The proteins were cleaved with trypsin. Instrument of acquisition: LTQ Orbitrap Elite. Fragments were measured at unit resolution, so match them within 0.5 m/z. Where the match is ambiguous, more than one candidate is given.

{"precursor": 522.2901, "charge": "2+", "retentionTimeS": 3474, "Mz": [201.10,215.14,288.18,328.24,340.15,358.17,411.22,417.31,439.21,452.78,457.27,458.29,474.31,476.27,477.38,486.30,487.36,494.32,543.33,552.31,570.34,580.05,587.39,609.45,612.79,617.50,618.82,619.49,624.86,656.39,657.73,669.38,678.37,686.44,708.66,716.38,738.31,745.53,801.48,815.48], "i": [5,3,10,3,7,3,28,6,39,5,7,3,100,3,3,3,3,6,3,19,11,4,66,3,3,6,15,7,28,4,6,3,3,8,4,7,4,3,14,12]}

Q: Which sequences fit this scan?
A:
1. ELDVLGELR [99%]

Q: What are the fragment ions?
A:
474.31  y4
587.39  y5
439.21  b4-H2O
552.31  b5-H2O
801.48  y7
570.34  b5
288.18  y2
686.44  y6
340.15  b3-H2O
417.31  y3
738.31  b7-H2O
215.14  a2
669.38  y6-NH3
358.17  b3
609.45  b6-H2O

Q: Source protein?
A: Golgin B1 (Golgb1, G3V6A8), residues 747 to 755.